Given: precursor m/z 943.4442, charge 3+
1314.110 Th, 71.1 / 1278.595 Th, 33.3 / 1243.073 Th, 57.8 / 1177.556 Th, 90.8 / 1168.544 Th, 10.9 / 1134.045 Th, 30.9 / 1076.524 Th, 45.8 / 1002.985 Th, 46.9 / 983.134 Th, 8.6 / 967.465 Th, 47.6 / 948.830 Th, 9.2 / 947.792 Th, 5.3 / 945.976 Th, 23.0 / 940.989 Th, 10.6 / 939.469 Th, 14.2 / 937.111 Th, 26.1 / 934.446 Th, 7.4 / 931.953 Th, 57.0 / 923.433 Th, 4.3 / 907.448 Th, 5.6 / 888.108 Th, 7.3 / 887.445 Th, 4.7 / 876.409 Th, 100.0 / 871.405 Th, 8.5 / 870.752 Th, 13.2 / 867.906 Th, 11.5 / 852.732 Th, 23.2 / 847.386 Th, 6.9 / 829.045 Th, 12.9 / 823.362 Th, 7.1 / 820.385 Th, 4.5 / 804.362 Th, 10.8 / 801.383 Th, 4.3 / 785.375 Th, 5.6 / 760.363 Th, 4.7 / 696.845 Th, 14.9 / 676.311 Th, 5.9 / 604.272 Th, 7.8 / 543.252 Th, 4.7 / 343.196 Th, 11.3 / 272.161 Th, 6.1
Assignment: TVAAMSDFAAGANIDGKHYFGINWDR selected as M+1, almost certain
Calculated mass: 2826.3184 Da | Explained intensity: 81%
What each peak is:
| m/z | ion |
|---|---|
| 272.161 | b3 |
| 343.196 | b4 |
| 543.252 | b6-H2O |
| 696.845 | y11^2 |
| 760.363 | y6 |
| 823.362 | b8 |
| 852.732 | y23^3 |
| 867.906 | y14^2 |
| 876.409 | b9-H2O |
| 907.448 | y7 |
| 923.433 | y16-NH3^2 |
| 931.953 | y16^2 |
| 937.111 | p-H2O^3 |
| 967.465 | y17^2 |
| 1002.985 | y18^2 |
| 1076.524 | y19^2 |
| 1134.045 | y20^2 |
| 1168.544 | y21-H2O^2 |
| 1177.556 | y21^2 |
| 1243.073 | y22^2 |
| 1278.595 | y23^2 |
| 1314.110 | y24^2 |

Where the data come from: Digestion enzyme: trypsin.